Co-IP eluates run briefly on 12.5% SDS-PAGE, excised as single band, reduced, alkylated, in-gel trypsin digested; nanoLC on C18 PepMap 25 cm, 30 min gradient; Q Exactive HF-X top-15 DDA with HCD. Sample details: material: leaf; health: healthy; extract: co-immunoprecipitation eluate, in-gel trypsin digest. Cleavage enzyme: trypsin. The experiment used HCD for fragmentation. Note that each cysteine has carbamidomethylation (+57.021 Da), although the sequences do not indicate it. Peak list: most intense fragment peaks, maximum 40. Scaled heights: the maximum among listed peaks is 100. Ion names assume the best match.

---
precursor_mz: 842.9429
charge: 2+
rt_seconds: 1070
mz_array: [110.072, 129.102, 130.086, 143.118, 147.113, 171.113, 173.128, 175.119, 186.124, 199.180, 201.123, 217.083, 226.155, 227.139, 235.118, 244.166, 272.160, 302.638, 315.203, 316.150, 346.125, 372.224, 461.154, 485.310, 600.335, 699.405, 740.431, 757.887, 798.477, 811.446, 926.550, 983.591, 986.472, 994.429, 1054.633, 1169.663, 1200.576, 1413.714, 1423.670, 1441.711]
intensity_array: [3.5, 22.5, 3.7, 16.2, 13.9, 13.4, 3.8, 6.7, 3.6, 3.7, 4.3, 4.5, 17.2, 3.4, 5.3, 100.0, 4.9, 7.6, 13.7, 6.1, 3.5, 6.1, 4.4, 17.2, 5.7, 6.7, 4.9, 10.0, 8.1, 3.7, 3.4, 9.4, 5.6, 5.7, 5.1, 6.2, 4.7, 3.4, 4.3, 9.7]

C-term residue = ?
Residue: lysine (K).

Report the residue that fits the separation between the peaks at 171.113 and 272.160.
The gap equals 101.047 and corresponds to threonine (T), which has a residue mass of 101.048.

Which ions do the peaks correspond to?
  129.102 y1-18
  130.086 y1-17
  143.118 a2
  147.113 y1
  171.113 b2
  186.124 int GK
  217.083 int TD
  226.155 y2-18
  227.139 y2-17
  244.166 y2
  272.160 b3
  315.203 y3
  346.125 int TDE
  461.154 int TDED
  485.310 y5
  600.335 y6
  699.405 y7
  757.887 y15(2+)
  798.477 y8
  926.550 y9
  983.591 y10
  986.472 b10
  1054.633 y11
  1169.663 y12
  1200.576 b12
  1413.714 y14
  1441.711 b15

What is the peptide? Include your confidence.
GITDEDAGKVVDGLAPK, 99%

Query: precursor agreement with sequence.
From the calculated m/z, 842.9412, an error of +2.0 ppm follows.